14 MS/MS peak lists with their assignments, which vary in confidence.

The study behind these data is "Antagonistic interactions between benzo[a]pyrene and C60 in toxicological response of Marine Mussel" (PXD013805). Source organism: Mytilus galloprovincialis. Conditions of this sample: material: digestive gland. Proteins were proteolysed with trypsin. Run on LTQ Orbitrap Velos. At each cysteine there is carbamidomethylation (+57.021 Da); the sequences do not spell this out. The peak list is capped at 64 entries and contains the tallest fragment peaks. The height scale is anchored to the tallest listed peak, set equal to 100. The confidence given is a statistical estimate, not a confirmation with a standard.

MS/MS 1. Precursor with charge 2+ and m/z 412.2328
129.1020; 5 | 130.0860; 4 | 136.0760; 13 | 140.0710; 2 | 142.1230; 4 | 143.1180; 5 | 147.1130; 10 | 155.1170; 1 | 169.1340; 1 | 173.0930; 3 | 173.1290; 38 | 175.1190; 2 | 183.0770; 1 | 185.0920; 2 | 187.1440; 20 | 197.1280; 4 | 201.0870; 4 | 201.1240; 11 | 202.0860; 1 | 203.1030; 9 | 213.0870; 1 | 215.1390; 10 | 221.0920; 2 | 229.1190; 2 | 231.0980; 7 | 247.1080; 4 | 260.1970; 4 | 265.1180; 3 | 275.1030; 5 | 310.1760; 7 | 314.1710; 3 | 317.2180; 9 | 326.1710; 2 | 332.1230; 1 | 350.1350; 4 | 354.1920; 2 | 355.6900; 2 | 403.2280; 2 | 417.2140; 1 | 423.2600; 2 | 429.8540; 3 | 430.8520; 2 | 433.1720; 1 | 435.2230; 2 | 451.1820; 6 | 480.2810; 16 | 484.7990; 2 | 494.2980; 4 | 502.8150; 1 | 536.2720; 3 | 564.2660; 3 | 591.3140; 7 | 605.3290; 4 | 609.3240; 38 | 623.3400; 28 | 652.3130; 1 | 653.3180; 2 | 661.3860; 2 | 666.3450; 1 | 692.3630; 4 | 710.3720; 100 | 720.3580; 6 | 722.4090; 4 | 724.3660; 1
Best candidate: no confident match
Neutral mass: 822.451 Da

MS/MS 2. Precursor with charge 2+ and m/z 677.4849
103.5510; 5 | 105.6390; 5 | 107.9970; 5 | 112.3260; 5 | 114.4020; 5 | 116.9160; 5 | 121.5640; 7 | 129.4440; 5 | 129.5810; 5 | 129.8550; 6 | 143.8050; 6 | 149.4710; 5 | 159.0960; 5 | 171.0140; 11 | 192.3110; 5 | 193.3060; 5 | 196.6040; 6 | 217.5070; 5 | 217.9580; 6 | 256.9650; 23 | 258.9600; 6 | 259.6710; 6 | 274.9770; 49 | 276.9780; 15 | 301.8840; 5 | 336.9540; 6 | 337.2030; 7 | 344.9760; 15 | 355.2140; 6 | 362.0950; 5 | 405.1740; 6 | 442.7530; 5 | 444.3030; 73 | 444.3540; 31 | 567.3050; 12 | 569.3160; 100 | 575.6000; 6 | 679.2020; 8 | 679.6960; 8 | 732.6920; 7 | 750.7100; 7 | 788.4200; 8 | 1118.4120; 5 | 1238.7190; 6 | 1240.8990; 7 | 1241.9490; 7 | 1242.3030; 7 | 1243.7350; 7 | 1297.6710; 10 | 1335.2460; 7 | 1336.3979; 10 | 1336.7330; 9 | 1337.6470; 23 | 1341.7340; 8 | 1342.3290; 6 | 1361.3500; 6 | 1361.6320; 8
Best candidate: no peptide assigned
Neutral mass: 1352.955 Da

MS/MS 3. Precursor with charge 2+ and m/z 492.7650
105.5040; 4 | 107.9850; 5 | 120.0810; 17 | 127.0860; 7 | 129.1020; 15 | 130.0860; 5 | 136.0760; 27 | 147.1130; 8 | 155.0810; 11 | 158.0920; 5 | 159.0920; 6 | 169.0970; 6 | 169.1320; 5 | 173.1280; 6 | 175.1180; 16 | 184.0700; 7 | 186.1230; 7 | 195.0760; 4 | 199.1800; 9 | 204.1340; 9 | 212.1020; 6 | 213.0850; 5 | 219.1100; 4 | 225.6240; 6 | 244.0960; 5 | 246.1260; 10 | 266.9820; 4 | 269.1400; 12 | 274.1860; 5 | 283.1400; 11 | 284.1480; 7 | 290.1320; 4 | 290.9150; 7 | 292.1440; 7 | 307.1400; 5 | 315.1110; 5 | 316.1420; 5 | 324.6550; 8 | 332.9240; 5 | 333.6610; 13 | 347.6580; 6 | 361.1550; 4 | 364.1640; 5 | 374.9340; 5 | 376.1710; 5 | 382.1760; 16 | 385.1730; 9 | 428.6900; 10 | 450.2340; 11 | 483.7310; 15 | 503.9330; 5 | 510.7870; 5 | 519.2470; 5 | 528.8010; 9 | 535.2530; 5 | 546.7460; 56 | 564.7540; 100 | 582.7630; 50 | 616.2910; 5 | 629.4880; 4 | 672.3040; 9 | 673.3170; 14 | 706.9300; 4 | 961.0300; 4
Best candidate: unidentified
Neutral mass: 983.515 Da

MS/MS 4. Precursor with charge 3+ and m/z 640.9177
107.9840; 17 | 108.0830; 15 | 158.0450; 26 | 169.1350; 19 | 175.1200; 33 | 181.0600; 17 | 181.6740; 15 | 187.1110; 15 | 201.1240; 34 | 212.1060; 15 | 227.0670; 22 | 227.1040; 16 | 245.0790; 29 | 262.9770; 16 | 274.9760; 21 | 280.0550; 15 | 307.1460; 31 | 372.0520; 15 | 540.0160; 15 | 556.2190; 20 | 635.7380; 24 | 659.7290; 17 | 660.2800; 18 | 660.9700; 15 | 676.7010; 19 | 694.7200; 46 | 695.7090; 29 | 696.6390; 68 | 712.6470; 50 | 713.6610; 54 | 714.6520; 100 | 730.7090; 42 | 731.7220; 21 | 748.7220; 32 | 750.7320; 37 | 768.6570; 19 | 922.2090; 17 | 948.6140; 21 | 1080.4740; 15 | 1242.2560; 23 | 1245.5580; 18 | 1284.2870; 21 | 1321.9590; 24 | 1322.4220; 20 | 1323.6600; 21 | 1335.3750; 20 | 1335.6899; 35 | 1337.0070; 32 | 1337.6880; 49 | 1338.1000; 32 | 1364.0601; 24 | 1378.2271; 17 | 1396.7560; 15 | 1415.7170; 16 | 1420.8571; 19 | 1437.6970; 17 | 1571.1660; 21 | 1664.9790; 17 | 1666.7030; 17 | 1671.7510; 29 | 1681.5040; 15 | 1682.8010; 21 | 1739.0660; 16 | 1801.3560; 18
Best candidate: none found
Neutral mass: 1919.731 Da

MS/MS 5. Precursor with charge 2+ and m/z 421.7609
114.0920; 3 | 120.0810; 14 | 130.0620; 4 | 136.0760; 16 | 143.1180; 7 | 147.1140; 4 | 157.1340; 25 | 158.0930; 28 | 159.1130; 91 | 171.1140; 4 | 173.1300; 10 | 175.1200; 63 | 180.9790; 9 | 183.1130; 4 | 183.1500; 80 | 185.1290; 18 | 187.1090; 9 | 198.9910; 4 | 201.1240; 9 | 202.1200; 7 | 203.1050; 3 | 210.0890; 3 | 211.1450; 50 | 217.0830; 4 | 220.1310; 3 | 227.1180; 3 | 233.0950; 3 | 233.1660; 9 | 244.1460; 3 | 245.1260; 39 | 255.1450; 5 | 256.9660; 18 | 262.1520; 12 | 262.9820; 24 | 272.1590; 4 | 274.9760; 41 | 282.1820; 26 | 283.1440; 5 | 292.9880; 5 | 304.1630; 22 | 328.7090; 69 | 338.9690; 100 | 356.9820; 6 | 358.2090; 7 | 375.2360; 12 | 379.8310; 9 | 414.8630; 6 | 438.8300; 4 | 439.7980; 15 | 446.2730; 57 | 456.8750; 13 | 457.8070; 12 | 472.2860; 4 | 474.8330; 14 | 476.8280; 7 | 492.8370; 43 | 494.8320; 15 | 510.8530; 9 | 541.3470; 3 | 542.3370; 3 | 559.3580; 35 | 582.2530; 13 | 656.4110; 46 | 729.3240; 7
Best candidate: SVPLAISR (highly likely, 95%)
PTMs: none
Monoisotopic mass: 841.5022 Da
Explained intensity: 42%
Protein: Uncharacterized protein (MGAL_10B085609, A0A8B6GNZ1)
Protein positions: 222-229
Organism: Mytilus galloprovincialis
Neutral mass: 841.507 Da
Peak annotations:
y1+: 175.1200
y2+: 262.1520
y3+: 375.2360
y4+: 446.2730
y5+: 559.3580
y6+: 656.4110
y6++: 328.7090
b2+: 187.1090
y1-NH3+: 158.0930
y2-NH3+: 245.1260
y3-NH3+: 358.2090
y5-H2O+: 541.3470
y5-NH3+: 542.3370
a2+: 159.1130
AIS internal: 272.1590
PLA internal: 282.1820

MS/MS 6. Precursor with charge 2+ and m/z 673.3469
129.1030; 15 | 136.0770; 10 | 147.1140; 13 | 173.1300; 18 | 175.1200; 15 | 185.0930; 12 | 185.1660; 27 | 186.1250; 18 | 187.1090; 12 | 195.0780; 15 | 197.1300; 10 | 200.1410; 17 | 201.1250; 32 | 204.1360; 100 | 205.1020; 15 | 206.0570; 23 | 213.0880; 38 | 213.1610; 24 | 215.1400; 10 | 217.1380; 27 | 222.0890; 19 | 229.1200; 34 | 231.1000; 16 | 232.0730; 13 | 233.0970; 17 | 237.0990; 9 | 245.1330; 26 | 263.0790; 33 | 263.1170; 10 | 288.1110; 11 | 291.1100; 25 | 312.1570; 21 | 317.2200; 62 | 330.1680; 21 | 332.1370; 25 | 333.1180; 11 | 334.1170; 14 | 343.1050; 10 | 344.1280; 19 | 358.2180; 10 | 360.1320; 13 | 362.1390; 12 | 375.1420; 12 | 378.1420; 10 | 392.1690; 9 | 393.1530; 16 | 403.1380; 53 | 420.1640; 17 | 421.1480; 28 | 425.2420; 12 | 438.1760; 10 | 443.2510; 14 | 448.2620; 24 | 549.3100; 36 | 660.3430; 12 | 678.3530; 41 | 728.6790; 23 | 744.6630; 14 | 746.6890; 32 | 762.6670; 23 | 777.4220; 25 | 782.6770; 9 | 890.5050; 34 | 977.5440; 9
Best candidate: no confident match
Neutral mass: 1344.679 Da

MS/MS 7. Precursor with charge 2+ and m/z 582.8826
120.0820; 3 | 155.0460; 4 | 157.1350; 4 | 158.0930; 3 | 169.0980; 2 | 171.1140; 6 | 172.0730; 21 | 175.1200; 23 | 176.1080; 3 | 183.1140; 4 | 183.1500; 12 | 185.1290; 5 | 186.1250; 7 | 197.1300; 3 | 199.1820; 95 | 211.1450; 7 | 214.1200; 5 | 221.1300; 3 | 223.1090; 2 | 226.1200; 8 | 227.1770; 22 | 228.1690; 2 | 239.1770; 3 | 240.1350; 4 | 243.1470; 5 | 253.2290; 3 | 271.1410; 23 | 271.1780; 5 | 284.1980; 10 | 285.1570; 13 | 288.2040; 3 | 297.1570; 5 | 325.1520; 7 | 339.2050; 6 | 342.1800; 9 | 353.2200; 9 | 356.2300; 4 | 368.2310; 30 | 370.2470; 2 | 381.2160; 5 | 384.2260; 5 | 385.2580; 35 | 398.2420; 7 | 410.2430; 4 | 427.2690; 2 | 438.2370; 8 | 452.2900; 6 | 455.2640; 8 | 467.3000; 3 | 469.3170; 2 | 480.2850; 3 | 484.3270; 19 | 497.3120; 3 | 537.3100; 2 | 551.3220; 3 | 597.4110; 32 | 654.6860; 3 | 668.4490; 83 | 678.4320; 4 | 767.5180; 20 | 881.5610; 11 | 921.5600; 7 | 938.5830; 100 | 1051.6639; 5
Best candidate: ILNNLKPPKK (more likely than not, 75%)
Neutral mass: 1163.751 Da
Peak annotations:
y4+: 469.3170
y5+: 597.4110
y8+: 938.5830
y9+: 1051.6639
b2+: 227.1770
b4+: 455.2640
y4-NH3+: 452.2900
y8-NH3+: 921.5600
b4-NH3+: 438.2370
b5-NH3+: 551.3220
b6-H2O+: 678.4320
a2+: 199.1820
a4+: 427.2690
LNN internal: 342.1800
NLK internal: 356.2300

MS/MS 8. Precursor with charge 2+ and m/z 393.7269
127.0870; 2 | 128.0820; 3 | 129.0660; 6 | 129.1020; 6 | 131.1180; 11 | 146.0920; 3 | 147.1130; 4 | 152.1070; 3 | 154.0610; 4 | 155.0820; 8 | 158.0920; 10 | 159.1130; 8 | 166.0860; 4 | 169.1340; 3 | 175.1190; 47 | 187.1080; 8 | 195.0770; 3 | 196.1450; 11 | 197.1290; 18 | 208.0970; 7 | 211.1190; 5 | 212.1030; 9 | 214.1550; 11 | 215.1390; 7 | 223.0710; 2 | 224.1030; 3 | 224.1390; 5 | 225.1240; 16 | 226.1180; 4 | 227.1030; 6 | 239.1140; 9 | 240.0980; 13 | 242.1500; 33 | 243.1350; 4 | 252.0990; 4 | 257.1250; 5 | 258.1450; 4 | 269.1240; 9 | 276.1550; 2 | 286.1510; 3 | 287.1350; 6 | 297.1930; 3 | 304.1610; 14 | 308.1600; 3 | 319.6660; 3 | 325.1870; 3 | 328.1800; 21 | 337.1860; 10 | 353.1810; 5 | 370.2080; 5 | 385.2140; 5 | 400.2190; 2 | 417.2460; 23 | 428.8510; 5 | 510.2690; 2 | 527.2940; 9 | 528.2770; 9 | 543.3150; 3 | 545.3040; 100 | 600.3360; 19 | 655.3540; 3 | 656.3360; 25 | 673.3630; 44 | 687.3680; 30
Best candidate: unidentified
Neutral mass: 785.439 Da

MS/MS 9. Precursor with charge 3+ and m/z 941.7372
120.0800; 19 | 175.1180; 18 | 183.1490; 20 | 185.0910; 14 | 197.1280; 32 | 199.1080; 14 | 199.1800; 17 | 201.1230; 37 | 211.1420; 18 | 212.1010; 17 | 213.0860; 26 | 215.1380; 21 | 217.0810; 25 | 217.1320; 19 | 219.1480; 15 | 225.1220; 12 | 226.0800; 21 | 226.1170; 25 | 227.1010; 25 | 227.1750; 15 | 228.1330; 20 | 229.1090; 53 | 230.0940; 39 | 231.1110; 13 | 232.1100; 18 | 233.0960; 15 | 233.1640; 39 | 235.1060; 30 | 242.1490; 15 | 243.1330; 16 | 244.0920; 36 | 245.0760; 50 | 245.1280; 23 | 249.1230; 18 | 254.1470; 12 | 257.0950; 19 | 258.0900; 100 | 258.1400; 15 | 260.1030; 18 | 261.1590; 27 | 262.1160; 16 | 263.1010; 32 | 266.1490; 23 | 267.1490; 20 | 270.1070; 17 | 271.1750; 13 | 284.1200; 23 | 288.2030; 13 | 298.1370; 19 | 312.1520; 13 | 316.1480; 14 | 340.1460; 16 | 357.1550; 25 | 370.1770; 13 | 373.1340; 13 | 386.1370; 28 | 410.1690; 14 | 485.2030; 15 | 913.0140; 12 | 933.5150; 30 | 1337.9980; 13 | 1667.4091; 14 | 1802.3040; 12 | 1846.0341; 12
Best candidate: unassigned
Neutral mass: 2822.190 Da

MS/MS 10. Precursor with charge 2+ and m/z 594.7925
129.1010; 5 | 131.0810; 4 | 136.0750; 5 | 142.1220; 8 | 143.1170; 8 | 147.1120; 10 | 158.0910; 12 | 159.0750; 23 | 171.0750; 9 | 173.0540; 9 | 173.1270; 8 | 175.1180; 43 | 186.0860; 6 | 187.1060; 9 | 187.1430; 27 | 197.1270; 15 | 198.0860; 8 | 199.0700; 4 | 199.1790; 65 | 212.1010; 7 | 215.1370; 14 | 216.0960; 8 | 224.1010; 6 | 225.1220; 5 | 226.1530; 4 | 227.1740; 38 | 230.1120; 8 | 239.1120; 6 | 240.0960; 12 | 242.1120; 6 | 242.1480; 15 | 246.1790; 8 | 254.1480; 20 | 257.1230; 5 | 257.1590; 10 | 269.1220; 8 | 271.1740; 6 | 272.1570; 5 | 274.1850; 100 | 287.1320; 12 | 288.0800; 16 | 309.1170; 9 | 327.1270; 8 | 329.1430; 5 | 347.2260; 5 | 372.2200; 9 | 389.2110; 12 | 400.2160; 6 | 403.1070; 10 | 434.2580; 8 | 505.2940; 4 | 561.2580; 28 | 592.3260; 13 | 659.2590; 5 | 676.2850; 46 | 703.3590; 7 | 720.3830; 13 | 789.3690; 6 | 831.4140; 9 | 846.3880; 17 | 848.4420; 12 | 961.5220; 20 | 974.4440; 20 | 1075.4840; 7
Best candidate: QTEDRVADVR (less likely, 15%); ITEHRM[+15.9949]TER (less likely, 10%)
Neutral mass: 1187.570 Da
Peak annotations (first sequence):
y1+: 175.1180
y2+: 274.1850
y3+: 389.2110
b2+: 230.1120
y1-NH3+: 158.0910
y2-NH3+: 257.1590
b2-H2O+: 212.1010

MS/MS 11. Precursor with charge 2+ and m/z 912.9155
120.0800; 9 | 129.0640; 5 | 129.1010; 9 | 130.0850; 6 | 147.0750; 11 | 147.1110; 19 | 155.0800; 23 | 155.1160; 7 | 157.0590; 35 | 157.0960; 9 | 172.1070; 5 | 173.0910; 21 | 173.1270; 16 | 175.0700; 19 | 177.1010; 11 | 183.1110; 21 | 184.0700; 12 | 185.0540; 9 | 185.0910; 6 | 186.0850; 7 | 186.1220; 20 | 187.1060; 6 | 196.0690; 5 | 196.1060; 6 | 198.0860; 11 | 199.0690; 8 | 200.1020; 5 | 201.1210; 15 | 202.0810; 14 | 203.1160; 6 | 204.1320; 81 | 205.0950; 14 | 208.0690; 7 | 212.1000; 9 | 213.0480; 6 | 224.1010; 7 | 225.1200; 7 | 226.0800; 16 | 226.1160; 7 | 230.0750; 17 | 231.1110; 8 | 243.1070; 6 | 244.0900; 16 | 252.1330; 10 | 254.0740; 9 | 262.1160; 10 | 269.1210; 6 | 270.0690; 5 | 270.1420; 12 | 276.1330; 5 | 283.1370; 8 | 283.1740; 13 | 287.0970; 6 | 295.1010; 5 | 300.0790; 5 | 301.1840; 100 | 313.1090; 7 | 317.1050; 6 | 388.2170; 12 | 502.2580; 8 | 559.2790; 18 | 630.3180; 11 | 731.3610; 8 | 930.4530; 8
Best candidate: no peptide assigned
Neutral mass: 1823.816 Da

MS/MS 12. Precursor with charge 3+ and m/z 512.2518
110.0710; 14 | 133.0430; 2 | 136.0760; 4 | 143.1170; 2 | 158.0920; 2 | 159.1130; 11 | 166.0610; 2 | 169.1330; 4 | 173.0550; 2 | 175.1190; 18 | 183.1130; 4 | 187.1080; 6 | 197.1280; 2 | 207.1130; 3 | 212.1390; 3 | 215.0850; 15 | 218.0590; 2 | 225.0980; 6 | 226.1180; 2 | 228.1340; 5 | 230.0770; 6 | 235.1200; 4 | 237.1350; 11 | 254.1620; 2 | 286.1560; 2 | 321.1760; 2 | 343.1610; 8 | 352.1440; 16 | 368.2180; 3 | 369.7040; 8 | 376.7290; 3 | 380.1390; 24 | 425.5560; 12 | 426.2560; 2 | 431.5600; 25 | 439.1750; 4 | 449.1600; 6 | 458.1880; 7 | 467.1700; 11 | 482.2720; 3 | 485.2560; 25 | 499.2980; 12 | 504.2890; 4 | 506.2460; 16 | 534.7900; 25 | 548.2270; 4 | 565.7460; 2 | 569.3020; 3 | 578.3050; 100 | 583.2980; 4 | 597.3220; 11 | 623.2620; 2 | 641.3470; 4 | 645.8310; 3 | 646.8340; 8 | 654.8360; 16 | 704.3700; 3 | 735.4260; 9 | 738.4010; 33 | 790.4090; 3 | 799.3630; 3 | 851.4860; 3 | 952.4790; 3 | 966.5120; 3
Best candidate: no confident match
Neutral mass: 1533.734 Da

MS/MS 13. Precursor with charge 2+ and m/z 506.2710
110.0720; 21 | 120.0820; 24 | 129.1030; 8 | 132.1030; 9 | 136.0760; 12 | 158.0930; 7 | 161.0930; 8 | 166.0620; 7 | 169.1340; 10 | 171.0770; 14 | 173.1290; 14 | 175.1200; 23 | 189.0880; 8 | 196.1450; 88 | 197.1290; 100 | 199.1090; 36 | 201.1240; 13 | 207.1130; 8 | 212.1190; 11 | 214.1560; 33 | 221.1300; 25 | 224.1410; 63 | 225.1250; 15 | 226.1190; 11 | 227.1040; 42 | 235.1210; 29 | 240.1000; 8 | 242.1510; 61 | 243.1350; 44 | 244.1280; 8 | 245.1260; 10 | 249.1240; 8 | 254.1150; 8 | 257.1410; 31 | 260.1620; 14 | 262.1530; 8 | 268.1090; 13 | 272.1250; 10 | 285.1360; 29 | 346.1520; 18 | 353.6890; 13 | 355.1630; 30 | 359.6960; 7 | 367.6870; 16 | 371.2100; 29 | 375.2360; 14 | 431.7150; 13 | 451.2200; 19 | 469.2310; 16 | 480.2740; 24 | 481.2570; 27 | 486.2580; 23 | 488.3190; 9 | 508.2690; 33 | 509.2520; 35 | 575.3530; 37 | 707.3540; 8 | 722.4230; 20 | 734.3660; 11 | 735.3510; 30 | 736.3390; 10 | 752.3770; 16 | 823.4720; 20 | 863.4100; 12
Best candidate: STTFSILSR (highly likely, 90%)
PTMs: none
Monoisotopic mass: 1010.5397 Da
Explained intensity: 15%
Protein: phenylalanine 4-monooxygenase (MGAL_10B064416, A0A8B6DP95)
Protein positions: 99-107
Organism: Mytilus galloprovincialis
Neutral mass: 1010.527 Da
Peak annotations:
y1+: 175.1200
y2+: 262.1530
y3+: 375.2360
y4+: 488.3190
y5+: 575.3530
y6+: 722.4230
y7+: 823.4720
b2+: 189.0880
y1-NH3+: 158.0930
y2-NH3+: 245.1260
b2-H2O+: 171.0770
b3-H2O+: 272.1250
a2+: 161.0930
imm F: 120.0820

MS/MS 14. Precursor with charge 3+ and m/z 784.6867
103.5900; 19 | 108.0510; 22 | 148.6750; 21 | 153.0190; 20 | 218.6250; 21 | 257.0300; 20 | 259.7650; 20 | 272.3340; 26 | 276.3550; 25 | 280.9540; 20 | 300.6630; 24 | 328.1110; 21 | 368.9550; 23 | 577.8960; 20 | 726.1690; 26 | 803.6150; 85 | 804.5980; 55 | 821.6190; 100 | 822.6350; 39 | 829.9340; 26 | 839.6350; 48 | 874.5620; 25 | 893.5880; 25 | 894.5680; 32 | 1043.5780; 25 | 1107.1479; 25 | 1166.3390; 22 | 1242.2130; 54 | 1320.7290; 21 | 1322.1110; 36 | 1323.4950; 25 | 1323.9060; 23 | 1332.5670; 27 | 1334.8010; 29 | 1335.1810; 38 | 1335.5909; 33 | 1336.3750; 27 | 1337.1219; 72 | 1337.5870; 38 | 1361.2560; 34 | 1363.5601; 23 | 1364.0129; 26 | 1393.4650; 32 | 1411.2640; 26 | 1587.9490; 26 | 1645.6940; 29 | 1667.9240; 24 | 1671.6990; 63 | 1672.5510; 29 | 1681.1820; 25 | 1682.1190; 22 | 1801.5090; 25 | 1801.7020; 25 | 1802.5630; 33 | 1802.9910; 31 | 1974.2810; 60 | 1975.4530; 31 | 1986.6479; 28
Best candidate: unidentified
Neutral mass: 2351.038 Da